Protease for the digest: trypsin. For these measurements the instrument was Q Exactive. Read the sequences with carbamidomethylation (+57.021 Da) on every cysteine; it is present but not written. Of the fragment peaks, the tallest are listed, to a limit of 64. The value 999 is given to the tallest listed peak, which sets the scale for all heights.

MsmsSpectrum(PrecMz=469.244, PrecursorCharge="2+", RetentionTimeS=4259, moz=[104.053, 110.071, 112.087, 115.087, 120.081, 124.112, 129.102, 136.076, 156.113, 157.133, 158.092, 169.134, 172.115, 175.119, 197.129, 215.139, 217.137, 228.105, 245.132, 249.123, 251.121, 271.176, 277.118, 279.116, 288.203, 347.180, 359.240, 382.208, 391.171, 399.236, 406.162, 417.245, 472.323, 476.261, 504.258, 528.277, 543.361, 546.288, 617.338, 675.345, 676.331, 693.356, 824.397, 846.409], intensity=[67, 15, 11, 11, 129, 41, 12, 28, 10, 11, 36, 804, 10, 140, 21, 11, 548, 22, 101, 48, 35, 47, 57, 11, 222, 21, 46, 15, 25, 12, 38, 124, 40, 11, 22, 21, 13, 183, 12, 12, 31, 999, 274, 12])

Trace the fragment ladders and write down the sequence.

The 2+ precursor ion, m/z 469.244, has neutral mass 936.473 Da.

y series, read from the C-terminus, starting from water plus a proton (19.018):
y1 175.119: +156.101 = R
y2 288.203: +113.084 = L/I
y3 417.245: +129.042 = E
y4 546.288: +129.043 = E
y5 693.356: +147.068 = F
y6 824.397: +131.041 = M
The whole peptide (MH+) lies 113.08 above the last y ion, matching L/I

This spectrum was matched to LMFEELR, which has a computed mass of 936.474 Da. The steps do not tell L from I, so the letters chosen there are not shown by the ladders.

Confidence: 99%
Identified fragments:
Imm-M	104.05
Imm-R-17	112.09
Imm-F	120.08
y1-17	158.09
y1	175.12
a2	217.14
b2	245.13
internal FE-28	249.12
internal MF-28	251.12
y2-17	271.18
internal FE	277.12
internal MF	279.12
y2	288.20
y5^2	347.18
y3-18	399.24
internal FEE	406.16
y3	417.25
y4-18	528.28
y4	546.29
y5-18	675.35
y5-17	676.33
y5	693.36
y6	824.40